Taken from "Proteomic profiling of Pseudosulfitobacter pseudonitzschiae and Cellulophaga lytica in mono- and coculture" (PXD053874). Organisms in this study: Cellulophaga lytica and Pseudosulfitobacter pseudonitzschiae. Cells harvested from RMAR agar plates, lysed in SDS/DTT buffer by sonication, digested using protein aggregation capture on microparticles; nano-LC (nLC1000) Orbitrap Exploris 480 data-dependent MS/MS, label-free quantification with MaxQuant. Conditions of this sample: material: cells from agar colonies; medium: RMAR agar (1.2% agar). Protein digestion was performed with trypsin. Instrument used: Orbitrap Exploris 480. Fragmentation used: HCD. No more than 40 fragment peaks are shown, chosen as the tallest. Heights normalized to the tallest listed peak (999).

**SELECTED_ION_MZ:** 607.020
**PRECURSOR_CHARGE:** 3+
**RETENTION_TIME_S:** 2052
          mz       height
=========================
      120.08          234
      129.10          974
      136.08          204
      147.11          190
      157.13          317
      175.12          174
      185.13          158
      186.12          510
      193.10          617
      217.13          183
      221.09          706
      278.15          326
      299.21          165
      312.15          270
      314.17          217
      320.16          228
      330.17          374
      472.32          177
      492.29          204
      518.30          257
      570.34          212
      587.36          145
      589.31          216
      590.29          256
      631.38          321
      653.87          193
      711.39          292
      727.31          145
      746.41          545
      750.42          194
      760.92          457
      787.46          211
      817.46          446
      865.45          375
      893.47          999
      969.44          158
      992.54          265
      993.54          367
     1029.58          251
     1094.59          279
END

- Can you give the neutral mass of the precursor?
  1818.038 Da, obtained as 3 × (m/z − 1.00728).

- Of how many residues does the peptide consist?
  It has 16 residues.

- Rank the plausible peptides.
  GKIVDVLTKDYDIIAR
Posterior probability: 0.99
Next best: none found

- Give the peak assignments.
  186.12 b2, 760.92 y13++, 817.46 y14++, 865.45 y7, 993.54 y8, 711.39 y12++, 1094.59 y9, 314.17 internal-VDV, 787.46 b14++, 136.08 immonium Y, 750.42 y6, 653.87 y11++, 472.32 y4, 175.12 y1, 299.21 b3, 587.36 y5

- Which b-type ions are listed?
  b2, b3 and b14.

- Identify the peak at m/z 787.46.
  m/z 787.46 is assigned as b14++, that is, the first 14 residues (GKIVDVLTKDYDII), charge 2+.